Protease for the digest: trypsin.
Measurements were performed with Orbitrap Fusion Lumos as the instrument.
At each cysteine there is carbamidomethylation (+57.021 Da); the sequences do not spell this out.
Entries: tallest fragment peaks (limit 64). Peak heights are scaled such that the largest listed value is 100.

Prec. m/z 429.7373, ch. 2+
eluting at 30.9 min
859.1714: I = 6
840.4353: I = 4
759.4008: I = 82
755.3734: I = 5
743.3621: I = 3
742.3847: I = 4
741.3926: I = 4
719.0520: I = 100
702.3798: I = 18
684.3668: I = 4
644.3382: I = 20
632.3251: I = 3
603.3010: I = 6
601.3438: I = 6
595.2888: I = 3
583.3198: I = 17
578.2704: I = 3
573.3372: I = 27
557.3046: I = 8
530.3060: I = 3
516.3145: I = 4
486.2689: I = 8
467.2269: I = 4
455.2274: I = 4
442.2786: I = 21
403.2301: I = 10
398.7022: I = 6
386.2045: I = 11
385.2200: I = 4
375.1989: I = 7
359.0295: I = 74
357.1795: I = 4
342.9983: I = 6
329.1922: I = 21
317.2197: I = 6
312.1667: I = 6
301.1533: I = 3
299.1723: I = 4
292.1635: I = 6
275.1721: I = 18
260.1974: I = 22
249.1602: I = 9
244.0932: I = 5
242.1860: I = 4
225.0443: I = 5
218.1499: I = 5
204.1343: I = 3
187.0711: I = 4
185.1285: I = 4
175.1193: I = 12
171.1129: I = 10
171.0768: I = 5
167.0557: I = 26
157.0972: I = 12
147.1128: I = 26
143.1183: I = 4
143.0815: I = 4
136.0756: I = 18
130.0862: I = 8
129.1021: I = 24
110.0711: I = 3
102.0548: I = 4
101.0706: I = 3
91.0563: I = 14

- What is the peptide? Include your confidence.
  VGEGLQGAK
Chance of being right: 99%

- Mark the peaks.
  y1+ (147.1128) | y2+ (218.1499) | y3+ (275.1721) | y4+ (403.2301) | y5+ (516.3145) | y6+ (573.3372) | y7+ (702.3798) | y8+ (759.4008) | b2+ (157.0972) | y1-NH3+ (130.0862) | y4-H2O+ (385.2200) | y4-NH3+ (386.2045) | y7-H2O+ (684.3668) | y8-H2O+ (741.3926) | a2+ (129.1021) | int. GEG (244.0932) | int. GLQ (299.1723) | int. GEGL (357.1795) | immonium Q (101.0706) | immonium E (102.0548)

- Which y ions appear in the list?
  y1, y2, y3, y4, y5, y6, y7 and y8.